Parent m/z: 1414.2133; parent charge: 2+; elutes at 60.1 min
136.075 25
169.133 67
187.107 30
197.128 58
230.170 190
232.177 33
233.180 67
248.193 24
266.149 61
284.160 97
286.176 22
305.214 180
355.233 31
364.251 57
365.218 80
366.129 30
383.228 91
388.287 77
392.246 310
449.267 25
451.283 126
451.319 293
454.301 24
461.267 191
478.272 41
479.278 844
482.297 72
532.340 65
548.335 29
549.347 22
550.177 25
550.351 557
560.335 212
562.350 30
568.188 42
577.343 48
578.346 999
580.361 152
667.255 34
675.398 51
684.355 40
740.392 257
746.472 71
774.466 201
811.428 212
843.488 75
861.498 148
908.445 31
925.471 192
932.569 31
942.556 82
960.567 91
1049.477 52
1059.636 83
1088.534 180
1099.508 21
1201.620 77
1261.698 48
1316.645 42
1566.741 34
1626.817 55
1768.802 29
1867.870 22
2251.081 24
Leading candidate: [+304.2071]-SSVPVSVVSDSYDIYNAC[+57.0215]EK[+304.2071]
Conf.: high
PTMs: a TMTpro tag on the N-terminus, carbamidomethylation on C18 and a TMTpro tag on K20; Formula: C111[13C]14H197N25[15N]4O42S; Monoisotopic mass: 2826.4243 Da; Cleavages seen: 17 of 19; From protein: Nicotinamide phosphoribosyltransferase (NAMPT, P43490); Specificity: one end was not made by the enzyme; Residues whose order the peaks leave open: S9-D10, S11-Y12
Fragment matches:
136.075 imm. Y
169.133 int. VP-CO
187.107 int. SV
197.128 int. VP
266.149 int. SVP-H2O
284.160 int. SVP
286.176 int. VSV
305.214 whole tag
364.251 a1
366.129 int. DSY
383.228 int. SVPV
392.246 b1
451.283 a2
451.319 y1
461.267 b2-H2O
479.278 b2
482.297 int. PVSVV
550.351 a3
560.335 b3-H2O
562.350 y2-H2O
578.346 b3
580.361 y2
675.398 b4
740.392 y3
746.472 a5
774.466 b5
811.428 y4
843.488 b6-H2O
861.498 b6
908.445 y5-NH3
925.471 y5
932.569 a7
942.556 b7-H2O
960.567 b7
1059.636 b8
1088.534 y6
1201.620 y7
1261.698 b10
1316.645 y8
1566.741 y10
1626.817 b13
1768.802 y12
1867.870 y13

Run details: Species of origin: Homo sapiens. The sample: strain: PC3; fraction: 8. The proteins underwent trypsin digestion. Instrument: Q Exactive, HCD.